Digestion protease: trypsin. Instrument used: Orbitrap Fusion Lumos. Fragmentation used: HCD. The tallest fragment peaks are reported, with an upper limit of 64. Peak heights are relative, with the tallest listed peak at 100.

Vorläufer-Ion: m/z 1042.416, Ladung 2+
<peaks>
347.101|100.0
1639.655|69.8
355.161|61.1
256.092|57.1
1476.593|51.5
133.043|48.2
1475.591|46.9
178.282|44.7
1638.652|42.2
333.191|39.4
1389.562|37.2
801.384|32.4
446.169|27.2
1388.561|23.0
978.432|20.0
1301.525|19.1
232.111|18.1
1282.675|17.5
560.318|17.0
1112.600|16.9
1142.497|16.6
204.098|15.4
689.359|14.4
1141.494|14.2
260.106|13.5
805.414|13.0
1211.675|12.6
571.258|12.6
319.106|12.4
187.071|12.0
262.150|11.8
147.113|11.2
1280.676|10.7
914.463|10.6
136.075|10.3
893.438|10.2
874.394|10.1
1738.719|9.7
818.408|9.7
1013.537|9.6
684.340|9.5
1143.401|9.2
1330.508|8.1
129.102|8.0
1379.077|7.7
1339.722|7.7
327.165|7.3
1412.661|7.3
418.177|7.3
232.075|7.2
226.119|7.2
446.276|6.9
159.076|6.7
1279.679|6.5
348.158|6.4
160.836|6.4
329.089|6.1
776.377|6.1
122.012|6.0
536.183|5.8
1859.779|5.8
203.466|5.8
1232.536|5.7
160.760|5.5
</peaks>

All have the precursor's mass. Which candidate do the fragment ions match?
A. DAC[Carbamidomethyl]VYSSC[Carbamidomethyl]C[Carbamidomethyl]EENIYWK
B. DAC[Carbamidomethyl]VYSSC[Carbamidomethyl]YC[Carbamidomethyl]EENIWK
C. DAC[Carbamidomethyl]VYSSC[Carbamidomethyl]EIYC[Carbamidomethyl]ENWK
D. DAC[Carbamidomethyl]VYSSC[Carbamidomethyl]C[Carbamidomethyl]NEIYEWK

The answer is B, DAC[Carbamidomethyl]VYSSC[Carbamidomethyl]YC[Carbamidomethyl]EENIWK. Matched ions (b and y): 11 for A, 15 for B, 11 for C and 11 for D.

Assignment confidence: 0.99
Assignments: 129.102 [y1-H2O]; 133.043 [imm(C(cam))]; 136.075 [imm(Y)]; 147.113 [y1]; 159.076 [a2]; 187.071 [b2]; 232.075 [internal AC[Carbamidomethyl]]; 232.111 [internal C[Carbamidomethyl]V-CO]; 260.106 [internal C[Carbamidomethyl]V]; 319.106 [a3]; 329.089 [b3-H2O]; 333.191 [y2]; 347.101 [b3]; 418.177 [a4]; 446.169 [b4]; 446.276 [y3]; 560.318 [y4]; 689.359 [y5]; 801.384 [y6-NH3]; 818.408 [y6]; 978.432 [y7]; 1141.494 [y8]; 1142.497 [y8 iso1]; 1301.525 [y9]; 1388.561 [y10]; 1389.562 [y10 iso1]; 1475.591 [y11]; 1476.593 [y11 iso1]; 1638.652 [y12]; 1639.655 [y12 iso1]